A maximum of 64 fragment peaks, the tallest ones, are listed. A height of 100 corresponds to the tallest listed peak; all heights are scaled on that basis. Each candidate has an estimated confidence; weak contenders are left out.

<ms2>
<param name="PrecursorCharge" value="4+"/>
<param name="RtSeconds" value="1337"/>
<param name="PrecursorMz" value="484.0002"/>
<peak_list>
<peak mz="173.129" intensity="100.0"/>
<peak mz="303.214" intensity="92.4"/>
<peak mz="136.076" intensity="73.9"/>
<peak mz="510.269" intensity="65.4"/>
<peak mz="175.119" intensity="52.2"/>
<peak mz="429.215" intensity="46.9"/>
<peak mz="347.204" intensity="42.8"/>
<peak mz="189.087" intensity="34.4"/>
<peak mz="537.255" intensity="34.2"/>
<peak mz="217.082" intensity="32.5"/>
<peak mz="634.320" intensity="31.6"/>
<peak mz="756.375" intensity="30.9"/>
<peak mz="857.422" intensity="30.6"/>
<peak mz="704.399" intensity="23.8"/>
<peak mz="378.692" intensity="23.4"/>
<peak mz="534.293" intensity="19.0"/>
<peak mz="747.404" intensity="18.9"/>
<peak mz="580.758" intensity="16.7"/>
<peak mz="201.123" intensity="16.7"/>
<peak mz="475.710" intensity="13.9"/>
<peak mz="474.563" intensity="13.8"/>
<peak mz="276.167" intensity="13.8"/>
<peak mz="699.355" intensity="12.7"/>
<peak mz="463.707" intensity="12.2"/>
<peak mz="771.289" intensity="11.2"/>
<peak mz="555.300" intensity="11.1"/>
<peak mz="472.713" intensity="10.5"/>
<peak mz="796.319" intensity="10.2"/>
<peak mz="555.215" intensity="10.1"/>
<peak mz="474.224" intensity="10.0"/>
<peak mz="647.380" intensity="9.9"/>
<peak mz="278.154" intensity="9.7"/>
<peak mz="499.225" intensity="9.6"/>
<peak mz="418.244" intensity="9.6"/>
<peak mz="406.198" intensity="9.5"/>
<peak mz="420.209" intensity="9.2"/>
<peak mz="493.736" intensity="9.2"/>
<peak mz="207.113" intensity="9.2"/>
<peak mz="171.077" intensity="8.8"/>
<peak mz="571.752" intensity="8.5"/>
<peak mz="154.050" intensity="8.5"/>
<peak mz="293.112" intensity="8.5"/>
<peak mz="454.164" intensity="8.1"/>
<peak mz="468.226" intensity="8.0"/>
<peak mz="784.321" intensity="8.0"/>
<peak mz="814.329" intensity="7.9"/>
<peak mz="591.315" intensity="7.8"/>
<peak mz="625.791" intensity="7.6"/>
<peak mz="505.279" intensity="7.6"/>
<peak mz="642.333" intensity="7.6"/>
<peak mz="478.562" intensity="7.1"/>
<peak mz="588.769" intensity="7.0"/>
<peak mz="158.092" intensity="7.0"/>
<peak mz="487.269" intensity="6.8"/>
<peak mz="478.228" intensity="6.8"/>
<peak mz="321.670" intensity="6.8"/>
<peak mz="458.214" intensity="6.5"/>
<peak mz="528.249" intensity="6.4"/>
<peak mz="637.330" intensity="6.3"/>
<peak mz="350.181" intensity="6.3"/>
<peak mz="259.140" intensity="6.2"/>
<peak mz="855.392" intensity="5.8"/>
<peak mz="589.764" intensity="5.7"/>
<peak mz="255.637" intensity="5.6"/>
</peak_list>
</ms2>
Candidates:
  [+43.0058]-GLKYELISETGGSHDKR: 99%
Modified residues: carbamylation on the N-terminus; Precursor mass error: +0.8 ppm; Bonds covered: 13 of 16; Measured neutral mass: 1931.972 Da; Residues whose order the peaks leave open: G1-Y4
Interpreted peaks: imm(Y) (136.076), y1-17 (158.092), internal IS-28 (173.129), y1 (175.119), internal SE-28 (189.087), internal IS (201.123), internal SE (217.082), y4^2 (278.154), internal YE (293.112), y2 (303.214), y5^2 (321.670), y6^2 (350.181), y7^2 (378.692), internal YEL (406.198), y3 (418.244), y8-18^2 (420.209), y8^2 (429.215), b4-18 (487.269), y9^2 (493.736), b4 (505.279), y10-18^2 (528.249), internal LKYE (534.293), y10^2 (537.255), y4 (555.300), b5 (634.320), b12-18^2 (637.330), y5 (642.333), y6 (699.355), b6 (747.404), y7 (756.375), y8 (857.422)

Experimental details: Species of origin: Homo sapiens. Sample details: material: lung tissue; clinical group: lung squamous cell carcinoma tumor; method: label-free LC-MS/MS, Q Exactive, basic reversed-phase fractionation; fraction: bRPLC fraction 01. Proteolysis was carried out with trypsin. Method used for fragmentation: HCD.